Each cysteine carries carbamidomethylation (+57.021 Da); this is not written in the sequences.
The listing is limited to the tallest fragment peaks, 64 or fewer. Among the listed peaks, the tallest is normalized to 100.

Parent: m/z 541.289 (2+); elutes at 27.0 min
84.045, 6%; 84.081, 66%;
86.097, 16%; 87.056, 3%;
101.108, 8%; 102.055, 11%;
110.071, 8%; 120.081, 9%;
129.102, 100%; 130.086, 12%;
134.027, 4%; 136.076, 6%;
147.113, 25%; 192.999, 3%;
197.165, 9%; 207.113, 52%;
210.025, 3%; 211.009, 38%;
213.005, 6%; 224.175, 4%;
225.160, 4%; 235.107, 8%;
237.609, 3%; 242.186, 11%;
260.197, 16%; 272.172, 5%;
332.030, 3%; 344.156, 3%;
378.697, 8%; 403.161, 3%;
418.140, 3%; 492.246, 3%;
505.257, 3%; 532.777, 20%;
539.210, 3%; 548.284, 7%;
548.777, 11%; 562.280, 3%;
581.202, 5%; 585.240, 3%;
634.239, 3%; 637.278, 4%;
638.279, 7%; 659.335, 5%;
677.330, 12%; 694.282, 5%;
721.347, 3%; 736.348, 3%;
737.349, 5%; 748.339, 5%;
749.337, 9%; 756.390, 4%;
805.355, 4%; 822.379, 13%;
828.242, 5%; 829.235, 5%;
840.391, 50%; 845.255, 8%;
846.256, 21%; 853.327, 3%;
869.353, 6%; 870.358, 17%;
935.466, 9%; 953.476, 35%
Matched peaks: y1-H2O (129.102) | imm K-NH3 (84.081) | y6 (840.391) | y7 (953.476) | y1 (147.113) | p-NH3++ (532.777) | imm L/I (86.097) | y2 (260.197) | b6 (822.379) | y5 (677.330) | y1-NH3 (130.086) | imm E (102.055) | b2 (242.186) | b7 (935.466) | a1 (101.108) | imm Y (136.076) | imm E-H2O (84.045) | internal YCQE (581.202) | b2-NH3 (225.160) | b6-NH3 (805.355) | b2-H2O (224.175) | internal CQE (418.140)
Top hit: KLYCQELK
Match confidence: 99%
Modifications: only the fixed ones; Bond coverage: 5 of 7; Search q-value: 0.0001; Protein match: Guanine nucleotide-binding protein-like 3 (GNL3, Q9BVP2); Location: 128-135; Organism: Homo sapiens; Observed mass: 1080.563 Da

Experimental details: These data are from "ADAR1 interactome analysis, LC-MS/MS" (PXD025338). The sample under study is from Homo sapiens. The study examines how the E3 ubiquitin ligase SMURF2 regulates the RNA editing enzyme ADAR1p110 and its protein-protein interactions. Tagged ADAR1p110 or MYC-tagged proteins were immunoprecipitated from transduced HEK-293T cells and the co-purified proteins were identified by LC-MS/MS. Conditions of this sample: strain: HEK-293T; material: cells. Proteolysis was carried out with trypsin. Fragmentation was carried out by HCD, with Q Exactive as the instrument.